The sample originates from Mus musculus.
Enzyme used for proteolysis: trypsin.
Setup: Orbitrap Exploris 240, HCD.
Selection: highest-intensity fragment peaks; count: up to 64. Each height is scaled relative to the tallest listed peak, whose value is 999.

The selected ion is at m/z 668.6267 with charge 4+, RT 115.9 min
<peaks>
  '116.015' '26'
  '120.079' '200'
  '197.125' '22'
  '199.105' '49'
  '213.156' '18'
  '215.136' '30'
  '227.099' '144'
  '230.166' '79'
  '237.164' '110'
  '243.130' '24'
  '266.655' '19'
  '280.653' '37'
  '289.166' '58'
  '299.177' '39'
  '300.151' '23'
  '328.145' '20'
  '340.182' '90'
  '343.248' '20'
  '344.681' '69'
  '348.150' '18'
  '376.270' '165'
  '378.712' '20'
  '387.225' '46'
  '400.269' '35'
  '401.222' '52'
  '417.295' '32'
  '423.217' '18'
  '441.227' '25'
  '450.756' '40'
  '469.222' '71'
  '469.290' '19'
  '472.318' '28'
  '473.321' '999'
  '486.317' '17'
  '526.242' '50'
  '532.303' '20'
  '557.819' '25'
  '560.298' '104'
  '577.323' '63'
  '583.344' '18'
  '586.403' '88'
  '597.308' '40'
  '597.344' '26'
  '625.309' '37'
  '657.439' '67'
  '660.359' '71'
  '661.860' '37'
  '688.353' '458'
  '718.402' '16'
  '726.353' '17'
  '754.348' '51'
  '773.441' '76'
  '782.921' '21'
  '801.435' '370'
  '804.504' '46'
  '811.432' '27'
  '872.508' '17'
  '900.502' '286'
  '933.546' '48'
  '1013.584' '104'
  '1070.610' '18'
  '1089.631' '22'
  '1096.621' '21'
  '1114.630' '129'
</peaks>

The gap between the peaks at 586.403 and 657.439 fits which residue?
A residue mass of 71.037, that of alanine (A), matches the observed gap of 71.036.

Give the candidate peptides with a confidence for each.
[TMT6plex]-LGC[Carbamidomethyl]QIVLTPELEGVEFALPK[TMT6plex] - near certain, 99%

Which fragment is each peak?
473.32: y(2)
688.35: b(4)
801.44: b(5)
900.50: b(6)
120.08: imm. F
376.27: y(1)
227.10: int PE
1114.63: b(8)
237.16: y(2)^2
1013.58: b(7)
560.30: b(3)
340.18: int PEL
586.40: y(3)
230.17: whole tag
773.44: a(5)
469.22: int PELE
660.36: a(4)
657.44: y(4)
526.24: int PELEG
199.11: int TP
933.55: y(6)
804.50: y(5)
625.31: int PELEGV
400.27: b(2)
215.14: int LT
441.23: int LTPE
243.13: int EL
300.15: int LEG
197.13: int LT-H2O
1089.63: y(8)
1096.62: b(8)-H2O
532.30: a(3)
328.15: int TPE
343.25: b(1)
348.15: int EFA
213.16: int IV
872.51: a(6)

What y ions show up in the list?
y1, y2, y3, y4, y5, y6 and y8.

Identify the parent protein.
Ferredoxin-2, mitochondrial (Fdx2, Q9CPW2), residues 140 to 159; number of other genes with the same peptide: 1.

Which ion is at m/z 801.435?
The identity of the m/z 801.435 peak is b(5): the first 5 residues (LGCQI), charge 1+.

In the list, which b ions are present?
b1, b2, b3, b4, b5, b6, b7 and b8.